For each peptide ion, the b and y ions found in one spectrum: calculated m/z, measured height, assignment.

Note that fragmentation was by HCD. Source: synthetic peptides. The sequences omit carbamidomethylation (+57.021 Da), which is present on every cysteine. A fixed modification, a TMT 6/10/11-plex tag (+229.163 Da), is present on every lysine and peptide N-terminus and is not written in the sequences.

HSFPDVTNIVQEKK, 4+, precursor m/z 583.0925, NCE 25
301.17 5 b3 2+
330.88 1 y4 3+
349.69 1 b4 2+
363.91 2 y5 3+
367.23 2 b1
367.27 5 y2 2+
376.28 6 y1
401.60 1 y6 3+
407.21 27 b5 2+
431.79 13 y3 2+
439.61 1 y7 3+
454.26 6 b2
456.74 18 b6 2+
473.30 4 y8 3+
495.82 46 y4 2+
507.27 13 b7 2+
545.36 100 y5 2+
564.29 28 b8 2+
577.01 25 y11 3+
601.33 33 b3
601.90 27 y6 2+
620.83 23 b9 2+
658.92 46 y7 2+
670.36 3 b10 2+
709.44 35 y8 2+
734.39 1 b11 2+
758.98 7 y9 2+
813.41 10 b5
816.49 5 y10 2+
865.02 8 y11 2+
912.48 9 b6
1013.53 4 b7
1127.57 5 b8
1240.65 2 b9

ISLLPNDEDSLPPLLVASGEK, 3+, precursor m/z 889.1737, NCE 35
343.25 8 b1
376.28 16 y1
430.29 8 b2
505.32 7 y2
543.37 33 b3
562.34 23 y3
571.85 3 y9 2+
620.38 73 y10 2+
649.37 28 y4
656.45 100 b4
720.41 41 y5
819.48 28 y6
867.55 6 b6
932.56 12 y7
982.58 13 b7
1045.65 5 y8
1111.62 4 b8
1142.70 15 y9
1226.65 11 b9
1239.75 49 y10
1313.68 20 b10
1426.76 21 b11

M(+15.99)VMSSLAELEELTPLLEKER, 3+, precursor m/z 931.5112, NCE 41
175.12 48 y1
304.16 19 y2
331.21 10 y3 2+
377.21 30 b1
476.27 23 b2
508.82 7 y6 2+
557.35 62 y7 2+
607.31 18 b3
607.87 11 y8 2+
661.42 34 y3
664.41 11 y9 2+
694.35 11 b4
781.38 46 b5
790.46 12 y4
894.46 29 b6
903.55 24 y5
965.50 21 b7
1016.63 9 y6
1094.54 30 b8
1113.68 100 y7
1214.73 30 y8
1327.81 19 y9
1456.86 16 y10

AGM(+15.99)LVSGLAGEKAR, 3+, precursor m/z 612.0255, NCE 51
175.12 73 y1
246.16 12 y2
301.21 44 b1
302.21 15 y3 2+
358.23 100 b2
395.24 5 y5 2+
430.76 7 y6 2+
487.30 6 y7 2+
505.26 47 b3
515.81 15 y8 2+
559.33 7 y9 2+
603.41 15 y3
608.86 5 y10 2+
618.35 15 b4
717.42 2 b5
732.46 4 y4
789.48 17 y5
804.45 2 b6
860.52 20 y6
973.60 6 y7
1030.62 16 y8
1117.65 35 y9
1216.72 11 y10

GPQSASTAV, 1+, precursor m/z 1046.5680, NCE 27
287.19 14 b1
384.24 3 b2
512.30 33 b3
599.34 38 b4
670.37 73 b5
757.40 58 b6
760.38 27 y8
858.45 69 b7
929.49 100 b8

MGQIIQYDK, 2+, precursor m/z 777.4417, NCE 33
361.21 28 b1
376.28 100 y1
418.23 15 b2
491.30 21 y2
546.29 55 b3
654.37 32 y3
659.37 50 b4
772.46 43 b5
782.42 42 y4
895.51 40 y5
900.52 34 b6
1008.59 17 y6
1063.58 10 b7
1136.65 5 y7
1178.61 51 b8
1193.67 25 y8

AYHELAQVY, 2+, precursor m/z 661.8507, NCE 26
182.08 3 y1
281.15 3 y2
365.69 13 b4 2+
409.21 2 y3
422.23 19 b5 2+
457.75 35 b6 2+
464.27 1 b2
521.78 100 b7 2+
571.31 29 b8 2+
601.33 3 b3
730.37 5 b4
843.46 5 b5
914.49 8 b6
1042.55 3 b7

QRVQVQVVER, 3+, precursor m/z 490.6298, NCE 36
175.12 63 y1
257.67 9 b2 2+
304.16 5 y2
307.20 3 b3 2+
358.23 8 b1
371.23 13 b4 2+
403.23 17 y3
420.77 9 b5 2+
484.80 100 b6 2+
502.30 34 y4
534.33 59 b7 2+
556.83 5 y9 2+
583.86 30 b8 2+
630.36 41 y5
648.39 32 b9 2+
729.43 28 y6
741.46 3 b4
857.48 17 y7
956.55 15 y8
968.58 12 b6
1067.65 8 b7

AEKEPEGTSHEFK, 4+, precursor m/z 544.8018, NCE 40
301.21 7 b1
376.28 51 y1
394.26 11 b3 2+
395.23 16 y4 2+
430.25 9 b2
438.74 3 y5 2+
458.78 56 b4 2+
507.31 7 b5 2+
517.78 1 y7 2+
523.34 100 y2
551.95 3 b11 3+
571.83 38 b6 2+
600.34 41 b7 2+
630.82 3 y9 2+
650.86 43 b8 2+
652.39 75 y3
694.38 53 b9 2+
762.91 2 b10 2+
789.45 8 y4
827.43 2 b11 2+
876.48 4 y5
1034.55 2 y7
1260.64 2 y9

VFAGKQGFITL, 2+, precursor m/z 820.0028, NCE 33
233.15 5 y2
329.24 43 b1
476.31 16 b2
481.32 9 b5 2+
545.34 18 b6 2+
547.34 13 b3
573.86 17 b7 2+
604.37 2 b4
647.39 94 b8 2+
655.89 1 y10 2+
703.93 100 b9 2+
754.46 59 b10 2+
961.62 2 b5
1035.64 2 y7
1089.68 1 b6
1092.66 8 y8
1146.70 1 b7
1163.70 7 y9
1293.77 2 b8
1310.77 17 y10

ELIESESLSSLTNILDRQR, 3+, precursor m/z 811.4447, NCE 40
175.12 42 y1
230.14 100 y3 2+
287.66 2 y4 2+
303.18 35 y2
344.20 2 y5 2+
359.21 57 b1
400.74 5 y6 2+
457.76 5 y7 2+
459.28 37 y3
472.30 63 b2
508.29 6 y8 2+
564.83 4 y9 2+
574.31 4 y4
585.38 58 b3
608.34 4 y10 2+
651.86 4 y11 2+
687.39 5 y5
708.40 3 y12 2+
714.42 70 b4
751.92 13 y13 2+
800.47 4 y6
801.46 34 b5
816.44 3 y14 2+
859.96 13 y15 2+
914.52 4 y7
924.48 8 y16 2+
930.50 43 b6
981.02 8 y17 2+
1015.56 6 y8
1017.53 49 b7
1037.56 11 y18 2+
1065.58 2 b17 2+
1128.65 4 y9
1129.61 11 b18 2+
1130.61 15 b8
1215.68 2 y10
1217.65 7 b9
1302.71 3 y11
1304.68 3 b10

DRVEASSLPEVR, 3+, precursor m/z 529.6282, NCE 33
175.12 17 y1
250.65 6 y4 2+
251.15 7 b2 2+
274.19 66 y2
345.20 2 b1
365.21 11 b4 2+
400.73 2 b5 2+
403.23 2 y3
444.24 3 b6 2+
487.76 17 b7 2+
500.28 23 y4
544.30 40 b8 2+
592.83 8 b9 2+
613.37 4 y5
621.84 6 y11 2+
657.35 100 b10 2+
700.40 7 y6
706.88 8 b11 2+
787.43 6 y7
858.47 7 y8
974.51 4 b7
987.51 2 y9
1086.58 2 y10
1087.59 9 b8
1313.69 2 b10

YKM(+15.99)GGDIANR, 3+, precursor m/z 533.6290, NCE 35
175.12 73 y1
289.16 4 y2
360.20 8 y3
375.75 19 b2 2+
393.23 13 b1
449.27 4 b3 2+
473.28 100 y4
477.78 2 b4 2+
506.29 29 b5 2+
563.80 62 b6 2+
603.83 6 y9 2+
620.34 12 b7 2+
645.33 6 y6
655.86 13 b8 2+
702.35 12 y7
712.88 10 b9 2+

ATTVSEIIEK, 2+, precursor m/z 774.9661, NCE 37
301.21 58 b1
376.28 76 y1
402.26 44 b2
503.30 72 b3
505.32 56 y2
602.37 47 b4
618.40 51 y3
689.40 36 b5
731.49 33 y4
818.45 100 b6
860.53 15 y5
931.53 59 b7
947.56 45 y6
1044.61 25 b8
1046.63 14 y7
1147.68 13 y8
1173.66 16 b9
1248.72 16 y9